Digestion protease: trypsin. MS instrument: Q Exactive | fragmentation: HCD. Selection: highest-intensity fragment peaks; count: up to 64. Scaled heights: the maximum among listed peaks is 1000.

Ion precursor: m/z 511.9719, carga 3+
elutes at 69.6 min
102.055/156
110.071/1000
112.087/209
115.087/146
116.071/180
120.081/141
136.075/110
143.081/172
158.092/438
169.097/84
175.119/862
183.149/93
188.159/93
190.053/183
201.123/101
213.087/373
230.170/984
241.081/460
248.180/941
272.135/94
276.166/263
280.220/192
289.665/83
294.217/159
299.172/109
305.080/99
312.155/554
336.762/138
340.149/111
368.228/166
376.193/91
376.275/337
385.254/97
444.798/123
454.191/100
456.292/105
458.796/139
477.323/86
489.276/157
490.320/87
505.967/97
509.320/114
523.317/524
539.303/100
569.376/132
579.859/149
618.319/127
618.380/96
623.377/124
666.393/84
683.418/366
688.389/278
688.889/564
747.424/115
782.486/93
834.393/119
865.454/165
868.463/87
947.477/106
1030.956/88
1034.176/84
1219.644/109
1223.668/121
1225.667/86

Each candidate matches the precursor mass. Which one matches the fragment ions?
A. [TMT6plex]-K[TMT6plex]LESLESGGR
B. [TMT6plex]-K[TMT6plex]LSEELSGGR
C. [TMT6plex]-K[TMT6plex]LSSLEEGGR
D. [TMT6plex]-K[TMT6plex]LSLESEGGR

Choose B, [TMT6plex]-K[TMT6plex]LSEELSGGR. Series b and y, matched ions: 9 for A, 11 for B, 5 for C and 5 for D.

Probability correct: 99%
Annotation:
tag ion: 230.170
y1: 175.119
b5^2: 523.317
y1-NH3: 158.092
imm. R-NH3: 112.087
b1^2: 294.217
y5: 489.276
imm. E: 102.055
b6^2: 579.859
b4^2: 458.796
y6: 618.319
b7^2: 623.377
y8: 834.393
y9: 947.477
precursor-H2O^3: 505.967
y3-NH3: 272.135
y4: 376.193